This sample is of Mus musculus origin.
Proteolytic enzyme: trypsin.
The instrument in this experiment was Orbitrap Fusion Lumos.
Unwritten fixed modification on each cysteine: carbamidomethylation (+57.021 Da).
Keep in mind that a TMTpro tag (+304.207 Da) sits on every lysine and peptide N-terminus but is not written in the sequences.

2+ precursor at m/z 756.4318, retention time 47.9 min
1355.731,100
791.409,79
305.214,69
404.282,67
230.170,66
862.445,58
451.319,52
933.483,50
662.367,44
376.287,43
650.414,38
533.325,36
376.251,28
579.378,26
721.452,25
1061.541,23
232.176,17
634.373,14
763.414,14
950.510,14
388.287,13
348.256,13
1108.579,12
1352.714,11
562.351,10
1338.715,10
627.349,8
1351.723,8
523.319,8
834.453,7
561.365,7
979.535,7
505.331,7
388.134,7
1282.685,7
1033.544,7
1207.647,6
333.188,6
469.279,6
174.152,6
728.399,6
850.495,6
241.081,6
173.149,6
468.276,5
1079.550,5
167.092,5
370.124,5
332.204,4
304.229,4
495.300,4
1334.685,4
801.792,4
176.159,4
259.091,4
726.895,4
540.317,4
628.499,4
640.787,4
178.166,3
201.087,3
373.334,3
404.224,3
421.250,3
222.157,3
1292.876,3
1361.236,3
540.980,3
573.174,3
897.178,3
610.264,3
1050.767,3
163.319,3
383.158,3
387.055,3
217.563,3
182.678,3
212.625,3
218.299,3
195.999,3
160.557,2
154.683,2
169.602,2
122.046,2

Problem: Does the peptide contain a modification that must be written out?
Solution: No modifications to list.

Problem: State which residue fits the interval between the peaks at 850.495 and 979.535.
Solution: Gap 129.040: glutamate (E), residue mass 129.043.

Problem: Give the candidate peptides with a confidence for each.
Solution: VEEEAAQK (confidence 0.99)

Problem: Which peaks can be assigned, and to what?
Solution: 791.409 b(4), 305.214 tag ion, 404.282 b(1), 862.445 b(5), 451.319 y(1), 933.483 b(6), 662.367 b(3), 376.287 a(1), 650.414 y(3), 533.325 b(2), 579.378 y(2), 721.452 y(4), 1061.541 b(7), 634.373 a(3), 763.414 a(4), 1108.579 y(7), 562.351 y(2)-NH3, 834.453 a(5), 561.365 y(2)-H2O, 979.535 y(6), 505.331 a(2), 388.134 EEE internal, 1033.544 a(7), 850.495 y(5), 241.081 EE-H2O internal, 370.124 EEE-H2O internal, 259.091 EE internal, 201.087 EA internal

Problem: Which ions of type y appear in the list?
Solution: y1, y2, y3, y4, y5, y6 and y7.